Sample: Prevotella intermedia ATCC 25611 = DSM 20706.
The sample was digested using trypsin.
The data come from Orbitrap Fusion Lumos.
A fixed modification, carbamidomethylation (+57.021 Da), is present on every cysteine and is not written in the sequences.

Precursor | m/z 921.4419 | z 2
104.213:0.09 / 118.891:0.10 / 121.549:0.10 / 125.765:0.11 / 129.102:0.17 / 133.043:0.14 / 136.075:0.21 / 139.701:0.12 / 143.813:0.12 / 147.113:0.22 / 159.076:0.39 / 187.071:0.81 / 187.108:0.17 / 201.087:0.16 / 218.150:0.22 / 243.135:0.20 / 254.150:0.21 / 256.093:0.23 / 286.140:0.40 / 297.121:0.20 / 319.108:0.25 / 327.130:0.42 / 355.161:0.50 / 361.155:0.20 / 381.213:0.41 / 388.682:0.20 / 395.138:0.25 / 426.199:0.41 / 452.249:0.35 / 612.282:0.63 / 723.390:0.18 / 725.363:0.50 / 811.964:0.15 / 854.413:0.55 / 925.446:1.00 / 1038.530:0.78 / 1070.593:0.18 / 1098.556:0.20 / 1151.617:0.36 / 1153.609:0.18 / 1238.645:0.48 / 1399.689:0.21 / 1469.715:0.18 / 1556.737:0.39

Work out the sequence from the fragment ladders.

With m/z 921.4419 and charge 2+, the precursor has a neutral mass of 1840.869 Da.

y ions, from the C-terminus, starting at water plus a proton (19.018):
y1 147.113: +128.095 = K
y2 218.150: +71.037 = A
y3 381.213: +163.063 = Y
y4 452.249: +71.036 = A
y5 612.282: +160.033 = C(+57.02)
y6 725.363: +113.081 = L/I
y7 854.413: +129.050 = E
y8 925.446: +71.033 = A
y9 1038.530: +113.084 = L/I
y10 1151.617: +113.087 = L/I
y11 1238.645: +87.028 = S
y13 1469.715: +231.070 = maybe A + C(+57.02); order not shown
y14 1556.737: +87.022 = S
Whole peptide (MH+) minus the last y ion: 285.14 = maybe E + R, or V + W; order not shown

Stepping through the b ions from the N-terminus, beginning from a proton (1.007):
b 187.071: +186.064 = maybe W, or A + D, or E + G; order not shown
b 286.140: +99.069 = V

Reading, N- to C-terminus: <gap 186.064>VS<gap 231.070>SLLAELCAYAK (unresolved stretches are given as masses). Any L could be I.

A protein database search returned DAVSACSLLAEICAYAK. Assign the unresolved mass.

DA accounts for the 186.064 gap (calc. 186.064).
AC[+57.0215] accounts for the 231.070 gap (calc. 231.068).
Its calculated mass is 1840.870 Da, and the precursor gives 1840.869.

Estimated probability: 0.99
Annotated peaks: y1-H2O (129.102); Imm-C(cam) (133.043); Imm-Y (136.075); y1 (147.113); a2 (159.076); b2 (187.071); internal-VS (187.108); internal-AE (201.087); y2 (218.150); internal-EI (243.135); b3 (286.140); internal-SAC (319.108); b4-H2O (355.161); internal-CSL (361.155); y3 (381.213); internal-CAY (395.138); b5-H2O (426.199); y4 (452.249); y5 (612.282); y6 (725.363); y7 (854.413); y8 (925.446); y9 (1038.530); y10 (1151.617); y11 (1238.645); y13 (1469.715); y14 (1556.737)